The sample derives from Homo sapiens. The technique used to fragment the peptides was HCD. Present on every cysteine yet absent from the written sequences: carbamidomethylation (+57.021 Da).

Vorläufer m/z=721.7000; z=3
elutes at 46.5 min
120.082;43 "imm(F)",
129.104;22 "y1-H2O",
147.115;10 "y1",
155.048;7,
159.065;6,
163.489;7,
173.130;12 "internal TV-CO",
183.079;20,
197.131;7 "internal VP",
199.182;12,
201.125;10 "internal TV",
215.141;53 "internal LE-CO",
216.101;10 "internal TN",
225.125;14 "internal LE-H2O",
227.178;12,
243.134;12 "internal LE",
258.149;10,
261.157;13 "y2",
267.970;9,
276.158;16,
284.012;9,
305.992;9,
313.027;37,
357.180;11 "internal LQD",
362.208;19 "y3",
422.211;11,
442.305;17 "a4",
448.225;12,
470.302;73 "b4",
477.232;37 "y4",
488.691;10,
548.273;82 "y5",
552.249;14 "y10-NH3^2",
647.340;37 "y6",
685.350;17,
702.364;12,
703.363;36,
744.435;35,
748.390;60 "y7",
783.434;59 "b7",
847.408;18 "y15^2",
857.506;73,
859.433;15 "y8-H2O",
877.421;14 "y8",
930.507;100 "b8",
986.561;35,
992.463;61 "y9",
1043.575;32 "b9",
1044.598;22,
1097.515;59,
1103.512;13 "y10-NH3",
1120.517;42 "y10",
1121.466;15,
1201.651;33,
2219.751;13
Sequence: KLEVPSEFLQDETVADTNK
Conf.: very strong, 99%
Lower-ranked matches: n/a
Modified residues: none; Theoretical neutral mass: 2162.0743 Da; Precursor error: +1.8 ppm; Matched intensity: 63%; Species: Homo sapiens; Precursor neutral mass: 2162.078 Da; Stretches of unproven order: K1-V4, P5-E7